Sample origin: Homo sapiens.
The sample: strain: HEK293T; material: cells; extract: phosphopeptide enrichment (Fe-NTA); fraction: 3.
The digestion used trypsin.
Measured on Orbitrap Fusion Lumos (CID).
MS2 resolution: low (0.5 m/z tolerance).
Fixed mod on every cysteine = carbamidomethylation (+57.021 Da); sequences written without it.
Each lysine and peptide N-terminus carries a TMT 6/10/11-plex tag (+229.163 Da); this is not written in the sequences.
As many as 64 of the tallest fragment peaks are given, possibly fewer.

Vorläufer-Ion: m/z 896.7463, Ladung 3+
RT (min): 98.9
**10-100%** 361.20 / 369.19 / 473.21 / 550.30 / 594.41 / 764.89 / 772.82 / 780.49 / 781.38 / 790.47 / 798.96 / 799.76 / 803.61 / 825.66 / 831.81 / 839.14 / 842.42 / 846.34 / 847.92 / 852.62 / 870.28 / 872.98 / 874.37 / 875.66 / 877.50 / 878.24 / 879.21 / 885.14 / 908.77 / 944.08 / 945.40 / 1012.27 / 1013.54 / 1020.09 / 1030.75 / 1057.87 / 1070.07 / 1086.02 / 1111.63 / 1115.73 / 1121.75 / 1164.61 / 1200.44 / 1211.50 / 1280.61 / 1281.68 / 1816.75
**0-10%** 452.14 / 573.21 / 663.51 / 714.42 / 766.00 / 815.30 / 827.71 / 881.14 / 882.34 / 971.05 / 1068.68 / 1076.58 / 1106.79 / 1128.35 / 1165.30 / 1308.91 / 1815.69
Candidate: EDVSNFDDEFTSEAPILT[Phospho]PPR (prob. 0.90)
Modifications: phosphorylation on T18 | Chemical formula: C112[13C]4H176N26[15N]O44P | Share of listed intensity explained: 32% | Bond coverage: 9 of 20 | Protein match: Serine/threonine-protein kinase N2 (PKN2, Q16513) | Residues: 941-961 | Species: Homo sapiens
Explained peaks:
y3+ 369.19
y4-H3PO4+ 452.14
y4+ 550.30
b3+ 573.21
y5+ 663.51
b10++ 714.42
b11++ 764.89
b13++ 872.98
b14++ or y16-H3PO4++ 908.77
b16++ 1013.54
b17++ 1070.07
b18-H3PO4++ 1111.63
b9+ 1280.61
b9+ iso1 1281.68
b14+ 1815.69
b14+ iso1 1816.75